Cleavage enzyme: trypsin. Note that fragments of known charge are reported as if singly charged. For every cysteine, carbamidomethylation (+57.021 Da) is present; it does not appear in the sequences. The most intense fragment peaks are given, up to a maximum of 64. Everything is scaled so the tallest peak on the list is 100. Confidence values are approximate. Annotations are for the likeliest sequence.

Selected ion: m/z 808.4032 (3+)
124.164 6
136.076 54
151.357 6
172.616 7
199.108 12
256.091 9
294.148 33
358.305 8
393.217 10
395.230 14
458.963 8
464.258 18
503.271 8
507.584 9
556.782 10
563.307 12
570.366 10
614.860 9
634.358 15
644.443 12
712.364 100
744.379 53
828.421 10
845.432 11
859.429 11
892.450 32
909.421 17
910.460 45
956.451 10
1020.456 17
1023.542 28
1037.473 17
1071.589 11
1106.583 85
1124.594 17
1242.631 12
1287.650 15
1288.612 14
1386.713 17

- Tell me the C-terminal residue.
  K, lysine.

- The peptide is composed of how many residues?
  Number of residues: 21.

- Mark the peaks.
  y2 +M(ox)K (294.148) | y3 +V (393.217) | y4 +A (464.258) | y6 +GL (634.358) | y8 +CD (909.421) | y9 +Q (1037.473) | b6 (712.364) | b8 +PT (910.460) | b9 +I (1023.542) | b10 +T (1124.594) | b11 +Y (1287.650) | b12 +V (1386.713) | y9-17 (1020.456) | b8-18 (892.450) | b9-18(2+) (503.271) | b10-18 (1106.583) | int. PT (199.108) | Y immonium (136.076)

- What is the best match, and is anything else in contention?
  RVPETEPTITYVQCDGLAVM(ox)K, probability 99%